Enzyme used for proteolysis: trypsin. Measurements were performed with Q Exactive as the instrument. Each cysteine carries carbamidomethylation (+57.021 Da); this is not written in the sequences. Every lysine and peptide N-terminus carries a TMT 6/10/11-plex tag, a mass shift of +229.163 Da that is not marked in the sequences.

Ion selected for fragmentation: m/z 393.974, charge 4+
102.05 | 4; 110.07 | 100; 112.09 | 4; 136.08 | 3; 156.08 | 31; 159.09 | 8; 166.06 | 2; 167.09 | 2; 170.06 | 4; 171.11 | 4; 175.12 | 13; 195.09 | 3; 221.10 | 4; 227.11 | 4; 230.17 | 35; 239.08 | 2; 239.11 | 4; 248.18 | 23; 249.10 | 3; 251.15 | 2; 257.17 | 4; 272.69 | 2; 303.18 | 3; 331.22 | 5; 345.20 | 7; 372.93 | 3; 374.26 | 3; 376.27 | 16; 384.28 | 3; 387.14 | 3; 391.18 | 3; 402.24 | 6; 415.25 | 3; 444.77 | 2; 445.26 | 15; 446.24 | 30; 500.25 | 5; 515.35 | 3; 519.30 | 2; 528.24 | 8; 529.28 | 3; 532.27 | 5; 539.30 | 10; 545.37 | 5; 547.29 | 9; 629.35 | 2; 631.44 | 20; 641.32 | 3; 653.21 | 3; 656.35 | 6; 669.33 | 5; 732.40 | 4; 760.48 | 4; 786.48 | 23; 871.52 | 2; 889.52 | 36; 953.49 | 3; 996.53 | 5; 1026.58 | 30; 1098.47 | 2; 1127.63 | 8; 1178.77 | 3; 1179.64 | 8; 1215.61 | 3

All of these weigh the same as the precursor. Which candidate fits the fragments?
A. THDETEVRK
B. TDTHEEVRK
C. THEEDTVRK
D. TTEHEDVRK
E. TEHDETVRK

B, peptide TDTHEEVRK.

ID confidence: very high
Peak annotations:
m/z 376.27: y1
m/z 631.44: y3
m/z 760.48: y4
m/z 889.52: y5
m/z 1026.58: y6
m/z 1127.63: y7
m/z 331.22: b1
m/z 446.24: b2
m/z 547.29: b3
m/z 515.35: y2-NH3
m/z 871.52: y5-H2O
m/z 529.28: b3-H2O
m/z 519.30: a3
m/z 221.10: internal TH-H2O
m/z 239.11: internal TH
m/z 102.05: imm(E)
m/z 110.07: imm(H)
m/z 112.09: imm(R-NH3)
m/z 230.17: cleaved tag